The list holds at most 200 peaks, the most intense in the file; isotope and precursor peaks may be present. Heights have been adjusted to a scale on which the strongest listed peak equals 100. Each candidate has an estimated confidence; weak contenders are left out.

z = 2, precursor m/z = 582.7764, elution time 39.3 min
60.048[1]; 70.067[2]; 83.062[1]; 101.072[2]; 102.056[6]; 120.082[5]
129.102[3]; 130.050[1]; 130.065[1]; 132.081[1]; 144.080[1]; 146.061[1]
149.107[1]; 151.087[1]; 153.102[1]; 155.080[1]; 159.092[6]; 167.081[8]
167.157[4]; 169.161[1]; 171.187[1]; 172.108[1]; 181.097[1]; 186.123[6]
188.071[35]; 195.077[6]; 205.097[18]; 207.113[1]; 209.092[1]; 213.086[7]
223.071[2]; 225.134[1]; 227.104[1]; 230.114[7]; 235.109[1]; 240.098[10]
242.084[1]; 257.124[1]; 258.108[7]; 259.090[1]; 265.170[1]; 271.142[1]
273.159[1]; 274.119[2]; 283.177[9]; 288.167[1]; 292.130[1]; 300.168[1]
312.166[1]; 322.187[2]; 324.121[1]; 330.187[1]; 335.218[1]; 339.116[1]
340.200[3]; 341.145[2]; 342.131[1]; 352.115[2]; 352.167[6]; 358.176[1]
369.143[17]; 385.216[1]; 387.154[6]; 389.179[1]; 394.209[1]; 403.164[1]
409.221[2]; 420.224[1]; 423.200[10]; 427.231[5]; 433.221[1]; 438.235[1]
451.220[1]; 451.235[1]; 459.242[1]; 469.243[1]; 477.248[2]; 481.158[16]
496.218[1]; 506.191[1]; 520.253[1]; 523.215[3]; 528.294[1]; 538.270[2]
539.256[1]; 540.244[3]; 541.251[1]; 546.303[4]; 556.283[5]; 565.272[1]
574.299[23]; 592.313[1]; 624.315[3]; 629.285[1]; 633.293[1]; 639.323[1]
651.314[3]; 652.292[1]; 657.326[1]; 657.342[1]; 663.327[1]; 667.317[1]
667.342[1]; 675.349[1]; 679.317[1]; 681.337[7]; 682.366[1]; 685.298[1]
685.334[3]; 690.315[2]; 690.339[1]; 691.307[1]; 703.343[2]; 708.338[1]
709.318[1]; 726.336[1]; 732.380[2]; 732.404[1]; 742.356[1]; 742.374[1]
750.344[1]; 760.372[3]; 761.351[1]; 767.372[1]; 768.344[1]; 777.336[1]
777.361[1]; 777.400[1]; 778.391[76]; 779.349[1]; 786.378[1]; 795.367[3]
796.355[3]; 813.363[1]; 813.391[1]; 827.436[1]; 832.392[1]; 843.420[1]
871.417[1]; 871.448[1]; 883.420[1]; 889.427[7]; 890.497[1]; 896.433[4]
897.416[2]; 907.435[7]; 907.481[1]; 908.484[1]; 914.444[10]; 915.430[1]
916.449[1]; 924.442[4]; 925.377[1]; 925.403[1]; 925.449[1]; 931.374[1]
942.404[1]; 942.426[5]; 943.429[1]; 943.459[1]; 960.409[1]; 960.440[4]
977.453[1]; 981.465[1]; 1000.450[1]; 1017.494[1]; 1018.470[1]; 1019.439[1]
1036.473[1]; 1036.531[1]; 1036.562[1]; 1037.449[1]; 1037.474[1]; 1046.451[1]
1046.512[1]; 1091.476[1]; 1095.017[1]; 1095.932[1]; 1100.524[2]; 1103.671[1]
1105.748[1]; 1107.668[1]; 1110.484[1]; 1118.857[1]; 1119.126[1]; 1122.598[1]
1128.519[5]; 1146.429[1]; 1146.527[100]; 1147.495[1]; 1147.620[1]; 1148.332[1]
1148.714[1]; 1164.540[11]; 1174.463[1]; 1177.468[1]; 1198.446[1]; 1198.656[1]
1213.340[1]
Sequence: QEEPGKGSFW
Estimated probability: 99%
Chemical formula: C53H73N13O17; Share of listed intensity explained: 47%; Order taken from the database: none
Matched peaks: 778.391 [y7]; 574.299 [internal PGKGSF]; 205.097 [y1]; 369.143 [b3-H2O]; 1164.540 [parent]; 240.098 [b2-H2O]; 283.177 [internal PGK]; 230.114 [a2]; 907.435 [y8]; 258.108 [b2]; 681.337 [y6]; 889.427 [y8-H2O]; 352.167 [y2]; 102.056 [E immonium]; 387.154 [b3]; 159.092 [W immonium]; 942.426 [b9-H2O]; 120.082 [F immonium]; 427.231 [internal PGKGS]; 960.440 [b9]; 795.367 [b8-H2O]; 760.372 [y7-H2O]; 624.315 [y5]; 796.355 [b8-NH3]; 523.215 [b5-H2O]; 340.200 [internal PGKG]; 651.314 [b6-H2O]; 70.067 [P immonium]; 101.072 [a1]; 274.119 [internal GSF-H2O]; 943.429 [b9-H2O 13C]; 420.224 [internal KGSF]; 709.318 [b7-NH3]; 1036.473 [y9]; 496.218 [y4]; 708.338 [b7-H2O]; 292.130 [internal GSF]; 1018.470 [y9-H2O]; 663.327 [y6-H2O]; 813.363 [b8]; 652.292 [b6-NH3]; 726.336 [b7]; 761.351 [y7-NH3]; 1019.439 [y9-NH3]

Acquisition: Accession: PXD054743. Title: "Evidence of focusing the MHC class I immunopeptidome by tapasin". Origin (species): Homo sapiens. Conditions of this sample: strain: LCL 721.220; material: B-lymphoblast cell line; genotype: HLA-B*44:02 with tapasin; extract: MHC class I immunoaffinity purified peptides, acid eluted; fraction: 7. Note that the peptides were measured with no protease digestion. Instrument | TripleTOF 5600.